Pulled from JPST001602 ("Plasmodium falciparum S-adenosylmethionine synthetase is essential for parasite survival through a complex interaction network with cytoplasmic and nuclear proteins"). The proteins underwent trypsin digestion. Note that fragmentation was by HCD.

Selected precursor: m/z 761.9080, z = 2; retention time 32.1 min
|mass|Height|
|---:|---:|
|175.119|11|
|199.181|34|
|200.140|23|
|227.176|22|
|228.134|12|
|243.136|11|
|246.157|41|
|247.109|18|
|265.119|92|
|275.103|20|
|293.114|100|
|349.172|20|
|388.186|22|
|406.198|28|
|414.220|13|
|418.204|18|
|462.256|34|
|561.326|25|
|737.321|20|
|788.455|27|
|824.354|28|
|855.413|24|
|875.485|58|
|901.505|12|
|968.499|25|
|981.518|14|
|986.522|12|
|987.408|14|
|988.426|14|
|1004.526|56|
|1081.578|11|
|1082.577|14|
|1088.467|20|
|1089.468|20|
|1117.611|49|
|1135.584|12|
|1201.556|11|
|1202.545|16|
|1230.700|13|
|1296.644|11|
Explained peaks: y3 +SDK 349.172 | y4 +L 462.256 | y5 +V 561.326 | y8 +GAV 788.455 | y9 +S 875.485 | y10 +E 1004.526 | y11 +L 1117.611 | y12 +I 1230.700 | b2 +EY 293.114 | b3 +I 406.198 | y10-H2O 986.522 | b2-H2O 275.103 | b3-H2O 388.186 | a2 265.119 | int. IL-CO 199.181 | int. IL 227.176 | int. GAV 228.134 | int. LE 243.136
Possible identities:
1. EYILESGAVVLSDK (prob. 0.99)
Formula: C68H111N15O24 | Calculated mass: 1521.7926 Da | Precursor error: +5.8 ppm | Matched intensity: 62% | Bonds covered: 8 of 13 | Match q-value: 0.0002 | Residues whose order the peaks leave open: E1-Y2, G7-V9, S12-K14